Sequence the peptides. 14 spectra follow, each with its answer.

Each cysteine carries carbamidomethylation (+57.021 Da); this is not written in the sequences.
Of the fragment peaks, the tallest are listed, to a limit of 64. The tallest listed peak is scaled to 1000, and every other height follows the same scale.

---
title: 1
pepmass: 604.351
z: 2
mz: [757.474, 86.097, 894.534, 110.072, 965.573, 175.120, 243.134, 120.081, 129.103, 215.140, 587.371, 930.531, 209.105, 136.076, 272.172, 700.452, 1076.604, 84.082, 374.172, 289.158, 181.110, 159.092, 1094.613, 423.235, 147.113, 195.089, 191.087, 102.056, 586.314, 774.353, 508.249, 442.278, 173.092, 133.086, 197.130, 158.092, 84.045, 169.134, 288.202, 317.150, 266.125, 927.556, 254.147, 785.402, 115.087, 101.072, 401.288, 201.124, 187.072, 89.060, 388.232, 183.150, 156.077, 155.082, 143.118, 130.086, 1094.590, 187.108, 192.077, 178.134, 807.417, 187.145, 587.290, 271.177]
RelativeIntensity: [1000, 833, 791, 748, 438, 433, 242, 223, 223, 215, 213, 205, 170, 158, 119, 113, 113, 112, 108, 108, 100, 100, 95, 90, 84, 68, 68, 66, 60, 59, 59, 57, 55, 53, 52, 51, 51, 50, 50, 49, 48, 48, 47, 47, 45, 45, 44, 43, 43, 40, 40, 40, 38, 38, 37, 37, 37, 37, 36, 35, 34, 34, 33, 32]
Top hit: LEAHGIWLLR
ID confidence: 0.99
Bond coverage: 9 of 9
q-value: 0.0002
From protein: Uncharacterized protein (SRIMR7_26020, A0ABY3Z5L2)
Ion assignments: E-H2O immonium 84.045 | L/I immonium 86.097 | E immonium 102.056 | H immonium 110.072 | y1-NH3 158.092 | W immonium 159.092 | y1 175.120 | int AH-CO 181.110 | int HG 195.089 | int AH 209.105 | a2 215.140 | b2 243.134 | int AHG 266.125 | y2-NH3 271.177 | y2 288.202 | y3 401.288 | b5 508.249 | y4 587.371 | y5 700.452 | y6 757.474 | b7 807.417 | y7 894.534 | y8 965.573 | y9-H2O 1076.604 | y9 1094.613

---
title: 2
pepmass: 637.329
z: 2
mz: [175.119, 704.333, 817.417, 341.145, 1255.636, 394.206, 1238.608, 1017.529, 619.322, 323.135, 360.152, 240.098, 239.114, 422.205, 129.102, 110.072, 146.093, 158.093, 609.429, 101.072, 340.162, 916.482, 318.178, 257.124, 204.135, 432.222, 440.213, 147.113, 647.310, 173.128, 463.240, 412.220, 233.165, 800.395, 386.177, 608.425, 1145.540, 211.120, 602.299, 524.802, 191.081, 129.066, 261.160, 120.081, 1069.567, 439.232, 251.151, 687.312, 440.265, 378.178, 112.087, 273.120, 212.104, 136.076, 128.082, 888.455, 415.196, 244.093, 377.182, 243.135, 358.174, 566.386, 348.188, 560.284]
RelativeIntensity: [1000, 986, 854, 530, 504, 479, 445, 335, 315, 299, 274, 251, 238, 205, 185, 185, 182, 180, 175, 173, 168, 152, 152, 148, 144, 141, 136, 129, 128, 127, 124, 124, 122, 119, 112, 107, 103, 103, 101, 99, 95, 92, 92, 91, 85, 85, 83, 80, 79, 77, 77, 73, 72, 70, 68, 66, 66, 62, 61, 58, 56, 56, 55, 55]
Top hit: QQTVLGSQNNGK
ID confidence: 0.99
Bond coverage: 10 of 11
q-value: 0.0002
From protein: Cell division protein FtsZ (ftsZ, A0ABY3Z883)
Ion assignments: a1 101.072 | y1-H2O 129.102 | y1 147.113 | y2 204.135 | b2-H2O 239.114 | b2-NH3 240.098 | b2 257.124 | int GSQ 273.120 | y3 318.178 | b3-H2O 340.162 | b3-NH3 341.145 | b3 358.174 | y4-NH3 415.196 | y4 432.222 | b4-H2O 439.232 | b4-NH3 440.213 | y5 560.284 | y6 647.310 | y7-NH3 687.312 | y7 704.333 | y8-NH3 800.395 | y8 817.417 | y9 916.482 | y10 1017.529

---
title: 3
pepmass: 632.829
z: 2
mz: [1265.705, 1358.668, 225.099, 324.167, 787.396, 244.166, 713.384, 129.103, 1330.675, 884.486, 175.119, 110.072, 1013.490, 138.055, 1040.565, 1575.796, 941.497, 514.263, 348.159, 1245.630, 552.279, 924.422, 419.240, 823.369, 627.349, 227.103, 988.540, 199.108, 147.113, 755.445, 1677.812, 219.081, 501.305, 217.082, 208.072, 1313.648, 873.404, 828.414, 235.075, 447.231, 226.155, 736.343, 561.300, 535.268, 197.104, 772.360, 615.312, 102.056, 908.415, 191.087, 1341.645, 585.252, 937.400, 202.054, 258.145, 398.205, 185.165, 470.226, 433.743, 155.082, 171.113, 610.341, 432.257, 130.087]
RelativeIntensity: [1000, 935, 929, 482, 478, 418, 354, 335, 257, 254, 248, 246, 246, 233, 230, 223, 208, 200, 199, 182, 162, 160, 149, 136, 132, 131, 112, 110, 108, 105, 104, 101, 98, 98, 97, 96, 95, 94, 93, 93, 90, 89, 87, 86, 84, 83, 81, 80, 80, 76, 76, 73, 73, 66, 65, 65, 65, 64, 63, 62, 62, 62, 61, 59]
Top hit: SHVLDPDSGLPK
ID confidence: 0.99
Bond coverage: 8 of 11
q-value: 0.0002
From protein: DNA ligase (ligA, A0ABY3YZN0)
Ion assignments: H immonium 110.072 | y1-H2O 129.103 | y1-NH3 130.087 | y1 147.113 | a2 197.104 | b2 225.099 | y2-H2O 226.155 | y2 244.166 | int SGL 258.145 | b3 324.167 | b4-H2O 419.240 | int PDSGL 470.226 | y5 501.305 | b5 552.279 | y7 713.384 | y8 828.414 | b9 908.415 | y9 941.497 | y10 1040.565

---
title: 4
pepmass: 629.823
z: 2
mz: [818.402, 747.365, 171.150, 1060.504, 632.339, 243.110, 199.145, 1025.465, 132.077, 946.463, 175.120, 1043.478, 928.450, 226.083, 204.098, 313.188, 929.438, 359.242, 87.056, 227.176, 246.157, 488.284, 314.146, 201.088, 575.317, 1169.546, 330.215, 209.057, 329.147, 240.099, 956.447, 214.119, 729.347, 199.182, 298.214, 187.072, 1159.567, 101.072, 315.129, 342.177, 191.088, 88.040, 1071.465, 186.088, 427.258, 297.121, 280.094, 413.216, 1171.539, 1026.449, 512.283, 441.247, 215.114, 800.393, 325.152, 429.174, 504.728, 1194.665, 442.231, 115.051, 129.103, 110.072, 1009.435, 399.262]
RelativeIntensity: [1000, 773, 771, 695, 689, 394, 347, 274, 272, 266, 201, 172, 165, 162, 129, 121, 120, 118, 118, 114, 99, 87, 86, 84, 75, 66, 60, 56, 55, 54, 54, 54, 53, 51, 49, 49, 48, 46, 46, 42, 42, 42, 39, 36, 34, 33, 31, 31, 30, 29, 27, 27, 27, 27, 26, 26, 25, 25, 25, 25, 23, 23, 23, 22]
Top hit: VVNQADGSELAR
ID confidence: 0.99
Bond coverage: 11 of 11
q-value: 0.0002
From protein: General stress protein 16U (yceD9, A0ABY3ZC75)
Ion assignments: N immonium 87.056 | D immonium 88.040 | Q immonium 101.072 | a2 171.150 | y1 175.120 | int AD 187.072 | b2 199.145 | int VN 214.119 | int NQ-CO 215.114 | int NQ 243.110 | y2 246.157 | b3 313.188 | int NQA 314.146 | int QAD 315.129 | int VNQ 342.177 | y3 359.242 | int VNQA 413.216 | int NQAD 429.174 | b4 441.247 | y4 488.284 | b5 512.283 | y5 575.317 | y6 632.339 | y7 747.365 | y8-H2O 800.393 | y8 818.402 | y9-H2O 928.450 | y9-NH3 929.438 | y9 946.463 | y10-NH3 1043.478 | y10 1060.504 | y11 1159.567

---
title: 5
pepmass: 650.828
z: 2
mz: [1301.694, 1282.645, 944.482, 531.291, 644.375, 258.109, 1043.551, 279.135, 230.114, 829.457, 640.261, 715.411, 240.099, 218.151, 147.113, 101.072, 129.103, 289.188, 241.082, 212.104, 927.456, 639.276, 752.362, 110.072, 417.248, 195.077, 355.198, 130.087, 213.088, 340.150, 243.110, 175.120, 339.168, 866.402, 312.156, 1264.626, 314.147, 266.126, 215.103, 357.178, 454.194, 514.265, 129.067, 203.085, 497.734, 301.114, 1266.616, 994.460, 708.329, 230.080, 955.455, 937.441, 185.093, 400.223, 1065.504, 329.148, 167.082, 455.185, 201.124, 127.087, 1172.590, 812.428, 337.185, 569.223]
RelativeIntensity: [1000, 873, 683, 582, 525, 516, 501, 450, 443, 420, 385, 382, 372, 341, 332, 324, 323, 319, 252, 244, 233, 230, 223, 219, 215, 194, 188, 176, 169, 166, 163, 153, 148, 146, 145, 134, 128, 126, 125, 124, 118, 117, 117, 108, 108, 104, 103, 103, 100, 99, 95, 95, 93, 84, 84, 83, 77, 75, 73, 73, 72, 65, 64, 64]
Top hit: QEVDNALNQAAK
ID confidence: 0.99
Bond coverage: 11 of 11
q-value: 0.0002
From protein: Nucleotide-binding protein SRIMR7_22155 (SRIMR7_22155, A0ABY3Z4V3)
Ion assignments: a1 101.072 | y1-H2O 129.103 | y1-NH3 130.087 | y1 147.113 | y2-NH3 201.124 | int VD 215.103 | y2 218.151 | int DN 230.080 | a2 230.114 | b2-H2O 240.099 | b2-NH3 241.082 | int NQ 243.110 | b2 258.109 | y3 289.188 | int DNA 301.114 | int NQA 314.147 | int VDN 329.148 | b3-H2O 339.168 | b3-NH3 340.150 | b3 357.178 | y4-NH3 400.223 | y4 417.248 | b4-H2O 454.194 | y5-NH3 514.265 | y5 531.291 | b5-NH3 569.223 | b6-H2O 639.276 | b6-NH3 640.261 | y6 644.375 | y7 715.411 | b7-H2O 752.362 | y8-NH3 812.428 | y8 829.457 | b8-H2O 866.402 | y9-NH3 927.456 | y9 944.482 | b9-H2O 994.460 | y10 1043.551 | b10-H2O 1065.504 | y11 1172.590

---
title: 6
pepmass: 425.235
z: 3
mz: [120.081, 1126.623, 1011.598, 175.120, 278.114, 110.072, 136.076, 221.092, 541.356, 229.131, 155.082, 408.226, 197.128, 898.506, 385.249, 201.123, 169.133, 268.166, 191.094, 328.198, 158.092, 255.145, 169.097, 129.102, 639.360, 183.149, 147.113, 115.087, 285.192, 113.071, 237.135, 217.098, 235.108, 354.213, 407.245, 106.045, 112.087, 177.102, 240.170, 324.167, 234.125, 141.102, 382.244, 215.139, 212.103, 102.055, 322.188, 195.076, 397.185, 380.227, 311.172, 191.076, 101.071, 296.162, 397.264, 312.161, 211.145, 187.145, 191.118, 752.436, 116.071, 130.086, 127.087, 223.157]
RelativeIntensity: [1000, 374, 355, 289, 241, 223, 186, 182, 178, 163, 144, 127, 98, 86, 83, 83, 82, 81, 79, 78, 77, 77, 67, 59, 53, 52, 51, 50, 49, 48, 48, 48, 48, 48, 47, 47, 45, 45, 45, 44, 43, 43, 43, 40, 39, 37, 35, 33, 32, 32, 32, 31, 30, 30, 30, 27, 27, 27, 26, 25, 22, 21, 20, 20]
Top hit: FDLELDRPLR
ID confidence: 0.98
Bond coverage: 6 of 9
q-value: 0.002
From protein: Erythronolide synthase, modules 1 and 2 (eryA4, A0ABY3YT70)
Ion assignments: E immonium 102.055 | R-NH3 immonium 112.087 | F immonium 120.081 | y1-NH3 158.092 | y1 175.120 | int PL-CO 183.149 | int PL 211.145 | a2 235.108 | y3 385.249 | y4 541.356 | y5-NH3 639.360 | y6-NH3 752.436 | y7 898.506 | y8 1011.598 | y9 1126.623

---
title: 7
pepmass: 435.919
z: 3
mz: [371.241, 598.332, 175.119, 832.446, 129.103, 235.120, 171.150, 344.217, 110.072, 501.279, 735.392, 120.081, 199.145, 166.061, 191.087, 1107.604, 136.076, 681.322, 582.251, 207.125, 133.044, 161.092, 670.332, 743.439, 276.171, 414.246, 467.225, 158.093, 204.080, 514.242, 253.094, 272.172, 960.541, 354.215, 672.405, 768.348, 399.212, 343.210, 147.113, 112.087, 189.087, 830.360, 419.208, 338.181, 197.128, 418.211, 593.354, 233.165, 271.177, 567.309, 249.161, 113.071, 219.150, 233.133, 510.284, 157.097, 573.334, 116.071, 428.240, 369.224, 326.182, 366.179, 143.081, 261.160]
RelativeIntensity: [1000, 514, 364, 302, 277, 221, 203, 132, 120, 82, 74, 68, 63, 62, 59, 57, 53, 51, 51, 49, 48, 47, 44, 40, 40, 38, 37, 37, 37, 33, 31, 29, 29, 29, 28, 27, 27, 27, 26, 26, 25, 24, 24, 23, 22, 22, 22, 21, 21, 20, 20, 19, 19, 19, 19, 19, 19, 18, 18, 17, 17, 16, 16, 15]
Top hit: VVFKPHPSAPAR
ID confidence: 0.99
Bond coverage: 9 of 11
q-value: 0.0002
From protein: Uncharacterized protein (SRIMR7_14970, A0ABY3Z128)
Ion assignments: H immonium 110.072 | R-NH3 immonium 112.087 | F immonium 120.081 | y1-NH3 158.093 | a2 171.150 | y1 175.119 | b2 199.145 | int PH-CO 207.125 | int PH 235.120 | int FK 276.171 | y3-NH3 326.182 | y3 343.210 | y4 414.246 | int PHPS 419.208 | y5 501.279 | int FKPH 510.284 | y6 598.332 | y7 735.392 | y8 832.446 | y9 960.541 | y10 1107.604

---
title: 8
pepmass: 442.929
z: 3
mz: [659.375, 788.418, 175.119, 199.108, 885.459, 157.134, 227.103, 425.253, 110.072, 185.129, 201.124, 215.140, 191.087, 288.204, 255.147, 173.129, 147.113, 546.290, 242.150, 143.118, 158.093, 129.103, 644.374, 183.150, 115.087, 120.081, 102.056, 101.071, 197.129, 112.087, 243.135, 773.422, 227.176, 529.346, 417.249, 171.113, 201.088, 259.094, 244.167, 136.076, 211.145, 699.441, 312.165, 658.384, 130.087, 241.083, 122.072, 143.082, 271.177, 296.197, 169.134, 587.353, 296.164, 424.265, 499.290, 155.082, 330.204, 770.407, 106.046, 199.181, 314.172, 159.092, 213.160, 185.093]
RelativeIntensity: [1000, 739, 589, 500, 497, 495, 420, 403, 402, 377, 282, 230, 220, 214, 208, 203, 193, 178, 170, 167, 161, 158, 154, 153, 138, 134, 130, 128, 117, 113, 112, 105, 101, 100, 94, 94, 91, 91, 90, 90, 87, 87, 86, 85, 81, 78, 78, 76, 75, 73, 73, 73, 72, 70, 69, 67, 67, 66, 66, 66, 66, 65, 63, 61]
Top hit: KAVEAVAADLIAR
ID confidence: 0.85
Bond coverage: 4 of 12
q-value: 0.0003
From protein: Phosphoenolpyruvate-protein phosphotransferase (ptsI, A0ABY3ZB37)
Ion assignments: E immonium 102.056 | R-NH3 immonium 112.087 | y1-NH3 158.093 | y1 175.119 | b5 499.290 | y5 587.353 | y6 658.384

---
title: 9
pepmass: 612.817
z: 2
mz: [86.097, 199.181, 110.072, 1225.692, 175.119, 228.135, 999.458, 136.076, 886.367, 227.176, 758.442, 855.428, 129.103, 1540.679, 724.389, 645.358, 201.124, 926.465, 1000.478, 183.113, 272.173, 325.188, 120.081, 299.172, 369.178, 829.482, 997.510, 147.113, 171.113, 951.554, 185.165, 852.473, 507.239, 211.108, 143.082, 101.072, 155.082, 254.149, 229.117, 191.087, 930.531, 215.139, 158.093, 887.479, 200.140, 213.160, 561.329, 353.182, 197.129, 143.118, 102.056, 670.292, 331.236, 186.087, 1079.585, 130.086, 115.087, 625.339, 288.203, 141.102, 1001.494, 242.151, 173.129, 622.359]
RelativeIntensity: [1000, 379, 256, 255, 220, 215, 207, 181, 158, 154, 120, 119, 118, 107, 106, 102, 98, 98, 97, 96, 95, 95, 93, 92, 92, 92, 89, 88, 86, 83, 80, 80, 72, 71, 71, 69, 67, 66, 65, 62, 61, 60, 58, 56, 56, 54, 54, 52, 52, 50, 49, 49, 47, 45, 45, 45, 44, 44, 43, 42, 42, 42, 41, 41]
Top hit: LNAAMYTELAK
ID confidence: 0.99
Bond coverage: 7 of 10
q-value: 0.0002
From protein: 2,3,4,5-tetrahydropyridine-2,6-dicarboxylate N-acetyltransferase (dapH, A0ABY3ZBK4)
Ion assignments: L/I immonium 86.097 | E immonium 102.056 | y1-H2O 129.103 | y1-NH3 130.086 | Y immonium 136.076 | y1 147.113 | a2 200.140 | y2-NH3 201.124 | b2-NH3 211.108 | b2 228.135 | b3 299.172 | y3 331.236 | b4-NH3 353.182 | y5 561.329 | y6 724.389 | y7 855.428 | y8 926.465 | y9 997.510

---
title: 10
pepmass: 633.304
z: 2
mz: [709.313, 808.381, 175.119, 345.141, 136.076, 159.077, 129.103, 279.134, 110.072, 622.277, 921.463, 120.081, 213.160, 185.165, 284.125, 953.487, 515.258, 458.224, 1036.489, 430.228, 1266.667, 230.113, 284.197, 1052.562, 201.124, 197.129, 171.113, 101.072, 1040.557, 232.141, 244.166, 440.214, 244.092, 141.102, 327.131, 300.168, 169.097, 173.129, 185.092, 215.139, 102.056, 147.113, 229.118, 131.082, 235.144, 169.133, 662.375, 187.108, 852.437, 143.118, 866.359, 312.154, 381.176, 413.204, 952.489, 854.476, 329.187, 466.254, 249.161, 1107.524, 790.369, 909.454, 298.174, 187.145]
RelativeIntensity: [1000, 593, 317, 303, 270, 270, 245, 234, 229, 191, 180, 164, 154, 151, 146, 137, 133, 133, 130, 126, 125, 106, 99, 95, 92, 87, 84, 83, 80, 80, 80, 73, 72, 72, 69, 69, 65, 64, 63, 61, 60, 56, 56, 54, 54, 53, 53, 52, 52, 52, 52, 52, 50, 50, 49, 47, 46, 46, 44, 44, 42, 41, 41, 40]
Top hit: TGADLVSGMCVR
ID confidence: 0.99
Bond coverage: 7 of 11
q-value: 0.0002
From protein: CDP-glycerol:poly(Glycerophosphate) glycerophosphotransferase (tagF1, A0ABY3Z5T2)
Ion assignments: a2 131.082 | b2 159.077 | int VS-H2O 169.097 | y1 175.119 | int LV-CO 185.165 | int VS 187.108 | int DL-CO 201.124 | int LV 213.160 | int DL 229.118 | b3 230.113 | int GAD 244.092 | b4-H2O 327.131 | b4 345.141 | a5 430.228 | b5-H2O 440.214 | b5 458.224 | y5 622.277 | y6 709.313 | y7-H2O 790.369 | y7 808.381 | y8 921.463 | y9 1036.489 | y10 1107.524

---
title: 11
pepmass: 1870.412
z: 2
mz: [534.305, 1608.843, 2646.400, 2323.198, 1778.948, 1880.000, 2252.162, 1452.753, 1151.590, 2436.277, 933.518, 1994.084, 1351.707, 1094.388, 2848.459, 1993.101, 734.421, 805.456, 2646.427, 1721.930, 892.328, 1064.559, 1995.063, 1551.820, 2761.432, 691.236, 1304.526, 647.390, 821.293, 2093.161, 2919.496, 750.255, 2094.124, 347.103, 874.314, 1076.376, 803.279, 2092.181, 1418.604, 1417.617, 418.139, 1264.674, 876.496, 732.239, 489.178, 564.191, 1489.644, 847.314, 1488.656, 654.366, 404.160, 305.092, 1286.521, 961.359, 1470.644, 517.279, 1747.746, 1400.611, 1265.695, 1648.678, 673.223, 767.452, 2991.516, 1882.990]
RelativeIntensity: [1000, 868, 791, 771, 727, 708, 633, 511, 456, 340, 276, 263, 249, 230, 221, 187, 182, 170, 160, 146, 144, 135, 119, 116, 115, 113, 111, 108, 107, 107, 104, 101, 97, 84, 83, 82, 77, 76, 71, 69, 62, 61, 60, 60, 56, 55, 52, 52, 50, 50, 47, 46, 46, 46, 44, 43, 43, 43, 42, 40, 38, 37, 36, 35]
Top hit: SCGVCGEAASDPLLACVLTGLGVTSLSMGAASIPYVR
ID confidence: 0.99
Bond coverage: 28 of 36
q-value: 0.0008
From protein: Phosphoenolpyruvate-protein phosphotransferase (ptsI, A0ABY3ZB37)
Ion assignments: b3 305.092 | int CGE 347.103 | b4 404.160 | int CGEA 418.139 | y4-NH3 517.279 | y4 534.305 | b5 564.191 | y5 647.390 | int PLLACV 654.366 | b7-H2O 732.239 | y6 734.421 | b7 750.255 | b8-H2O 803.279 | y7 805.456 | b8 821.293 | b9-H2O 874.314 | y8 876.496 | b9 892.328 | y9 933.518 | b10-H2O 961.359 | y10 1064.559 | b11-H2O 1076.376 | b11 1094.388 | y11 1151.590 | y12 1264.674 | b13-H2O 1286.521 | b13 1304.526 | y13 1351.707 | b14 1417.617 | y14 1452.753 | b15-H2O 1470.644 | b15 1488.656 | y15 1551.820 | y16 1608.843 | b16 1648.678 | y17 1721.930 | b17 1747.746 | y18 1778.948 | y19 1880.000 | y20 1993.101 | y22 2252.162 | y23 2323.198 | y24 2436.277 | y26 2646.427

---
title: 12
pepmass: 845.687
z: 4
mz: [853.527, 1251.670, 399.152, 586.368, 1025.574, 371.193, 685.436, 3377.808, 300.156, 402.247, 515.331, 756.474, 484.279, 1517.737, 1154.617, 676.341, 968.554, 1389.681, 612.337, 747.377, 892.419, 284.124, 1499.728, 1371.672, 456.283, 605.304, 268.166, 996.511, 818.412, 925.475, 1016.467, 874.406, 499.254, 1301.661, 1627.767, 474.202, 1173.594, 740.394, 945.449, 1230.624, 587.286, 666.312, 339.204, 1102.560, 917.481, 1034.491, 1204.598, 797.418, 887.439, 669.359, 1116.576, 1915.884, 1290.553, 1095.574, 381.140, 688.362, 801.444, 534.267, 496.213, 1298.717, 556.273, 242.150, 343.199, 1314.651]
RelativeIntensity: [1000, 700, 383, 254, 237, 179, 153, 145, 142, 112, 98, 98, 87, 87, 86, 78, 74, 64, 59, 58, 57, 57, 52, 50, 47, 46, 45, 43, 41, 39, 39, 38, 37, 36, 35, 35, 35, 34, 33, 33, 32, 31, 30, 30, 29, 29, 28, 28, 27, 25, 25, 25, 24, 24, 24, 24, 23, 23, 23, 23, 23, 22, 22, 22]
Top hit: ALDALQGAGGAAVAAPHVEAAASEPEGDPAVALGAVR
ID confidence: 0.99
Bond coverage: 20 of 36
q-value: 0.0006
From protein: Uncharacterized protein (SRIMR7_36810, A0ABY3ZBN4)
Ion assignments: int LQ 242.150 | int PAV 268.166 | int PEG 284.124 | b3 300.156 | int VAAP 339.204 | a4 343.199 | b4 371.193 | int PEGD 399.152 | y4 402.247 | a5 456.283 | b5 484.279 | y5 515.331 | int PHVEA 534.267 | y6 586.368 | int PHVEAA 605.304 | b6 612.337 | b7 669.359 | y7 685.436 | b8 740.394 | y8 756.474 | b9 797.418 | y9 853.527 | b11 925.475 | y10 968.554 | b12 996.511 | y11 1025.574 | b13 1095.574 | y12 1154.617 | y13 1251.670

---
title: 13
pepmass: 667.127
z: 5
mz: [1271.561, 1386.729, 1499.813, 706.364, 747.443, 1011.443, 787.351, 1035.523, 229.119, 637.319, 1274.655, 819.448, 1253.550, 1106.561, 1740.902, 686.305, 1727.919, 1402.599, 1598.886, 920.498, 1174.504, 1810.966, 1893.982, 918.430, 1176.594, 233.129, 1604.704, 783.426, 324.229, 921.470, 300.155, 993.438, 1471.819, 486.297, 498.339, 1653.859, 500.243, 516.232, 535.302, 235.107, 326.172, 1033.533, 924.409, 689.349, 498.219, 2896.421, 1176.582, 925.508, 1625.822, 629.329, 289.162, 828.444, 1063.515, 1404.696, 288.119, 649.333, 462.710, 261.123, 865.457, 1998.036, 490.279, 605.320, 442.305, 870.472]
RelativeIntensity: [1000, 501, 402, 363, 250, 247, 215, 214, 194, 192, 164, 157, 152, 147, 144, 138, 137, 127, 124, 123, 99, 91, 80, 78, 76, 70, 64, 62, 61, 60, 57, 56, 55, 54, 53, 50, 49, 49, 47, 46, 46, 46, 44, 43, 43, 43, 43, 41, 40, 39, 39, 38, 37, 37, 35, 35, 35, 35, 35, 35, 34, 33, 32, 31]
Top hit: LPLPDLTAGEHELLVETTMPYSHTGEGMHR
ID confidence: 0.90
Bond coverage: 14 of 29
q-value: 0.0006
From protein: Aminopeptidase N (pepN7, A0ABY3Z8H7)
Ion assignments: int DL 229.119 | int PY-CO 233.129 | int PY 261.123 | int TGE 288.119 | b3 324.229 | int LPD 326.172 | y8++ 462.710 | y4 500.243 | b12++ 637.319 | y6 686.305 | y7 787.351 | y8 924.409 | y9-H2O 993.438 | y9 1011.443 | y10 1174.504 | y11-H2O 1253.550 | y11 1271.561 | b13 1386.729 | y12 1402.599 | a14 1471.819 | b14 1499.813 | b15 1598.886 | y14 1604.704 | b16 1727.919 | b17-H2O 1810.966

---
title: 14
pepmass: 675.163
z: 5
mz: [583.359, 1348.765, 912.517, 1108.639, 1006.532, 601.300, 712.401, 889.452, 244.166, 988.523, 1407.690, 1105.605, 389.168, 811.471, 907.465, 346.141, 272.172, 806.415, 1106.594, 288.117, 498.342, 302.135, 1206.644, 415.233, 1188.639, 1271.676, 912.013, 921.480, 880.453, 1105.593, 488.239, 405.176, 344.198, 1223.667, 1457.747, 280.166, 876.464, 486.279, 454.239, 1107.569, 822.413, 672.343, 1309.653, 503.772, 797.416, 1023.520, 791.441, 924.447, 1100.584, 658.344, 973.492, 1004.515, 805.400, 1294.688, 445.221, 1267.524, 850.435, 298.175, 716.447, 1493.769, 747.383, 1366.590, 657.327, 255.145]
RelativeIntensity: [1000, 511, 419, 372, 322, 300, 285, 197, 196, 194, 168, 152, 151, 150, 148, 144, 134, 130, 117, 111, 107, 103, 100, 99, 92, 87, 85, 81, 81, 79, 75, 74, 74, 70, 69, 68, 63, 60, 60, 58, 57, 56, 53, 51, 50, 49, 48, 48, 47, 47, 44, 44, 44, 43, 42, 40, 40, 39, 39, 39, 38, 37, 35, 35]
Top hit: ALAGAGHEVTVVTTADVAPVFAADPVTVEPTLPR
ID confidence: 0.90
Bond coverage: 13 of 33
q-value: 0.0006
From protein: L-noviosyl transferase (novM2, A0ABY3YWG7)
Ion assignments: y2-NH3 255.145 | y2 272.172 | int PVT-H2O 280.166 | int PVT 298.175 | int PVF 344.198 | int TTAD 389.168 | int FAAD 405.176 | int APVF 415.233 | b10++ 454.239 | b11++ 503.772 | y5 583.359 | int PVFAAD 601.300 | y6 712.401 | b16++ 747.383 | b9 806.415 | y7 811.471 | b10-H2O 889.452 | b10 907.465 | y8 912.517 | b11-H2O 988.523 | b11 1006.532 | b12 1105.605 | y10 1108.639 | b13-H2O 1188.639 | b13 1206.644 | y11 1223.667 | b16 1493.769

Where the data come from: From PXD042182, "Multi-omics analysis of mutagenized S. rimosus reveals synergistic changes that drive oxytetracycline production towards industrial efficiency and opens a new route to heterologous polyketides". The sample was sourced from Streptomyces rimosus subsp. rimosus. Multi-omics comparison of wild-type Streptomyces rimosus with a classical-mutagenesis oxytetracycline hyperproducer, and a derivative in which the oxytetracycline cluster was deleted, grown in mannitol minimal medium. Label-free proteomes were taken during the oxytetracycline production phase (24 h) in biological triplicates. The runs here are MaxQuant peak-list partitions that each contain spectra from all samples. The peptides result from digestion with trypsin. The instrument was Q Exactive HF. Where isotope peaks gave a fragment's charge, it was converted to its singly charged m/z.